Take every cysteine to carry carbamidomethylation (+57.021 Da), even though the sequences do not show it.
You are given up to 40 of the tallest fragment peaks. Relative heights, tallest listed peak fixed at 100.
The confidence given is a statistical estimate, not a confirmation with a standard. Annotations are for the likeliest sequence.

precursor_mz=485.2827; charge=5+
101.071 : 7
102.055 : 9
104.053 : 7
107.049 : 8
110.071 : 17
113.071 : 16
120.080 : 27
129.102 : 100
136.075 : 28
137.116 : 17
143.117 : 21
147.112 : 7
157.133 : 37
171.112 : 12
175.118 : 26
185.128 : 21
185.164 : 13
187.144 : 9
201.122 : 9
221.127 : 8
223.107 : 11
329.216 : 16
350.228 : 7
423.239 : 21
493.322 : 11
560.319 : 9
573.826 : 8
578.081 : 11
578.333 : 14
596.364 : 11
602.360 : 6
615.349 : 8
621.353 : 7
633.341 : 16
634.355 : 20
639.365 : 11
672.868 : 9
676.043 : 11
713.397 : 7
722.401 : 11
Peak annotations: 175.118: y1 +R; 493.322: y8^2; 329.216: y8^3; 615.349: y10^2 +EN[+0.9840]; 672.868: y11^2 +D; 722.401: y12^2 +V; 633.341: y15^3 +YYK; 676.043: y16^3 +K; 185.128: b2 +LA; 713.397: y12-H2O^2; 157.133: a2; 102.055: imm. E; 136.075: imm. Y
First choice: LAVLKYYKVDEN[+0.9840]GKISRLRR, probability 0.90
Precursor error: -3.5 ppm
Matched intensity: 34%
Bonds covered: 8 of 19
From protein: Ubiquitin-ribosomal protein eS31 fusion protein (RPS27A, P62979)
Neutral mass: 2421.377 Da
Order not fixed by the main ion series: L1-A2, V3-L4, Y6-K8, E11-N12, G13-R19

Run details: The material is from Homo sapiens. Sample details: material: cell lysate; method: SILAC, Q Exactive; silac pair: MCF-10A vs MCF-7. enzyme=trypsin. Fragmentation used: HCD.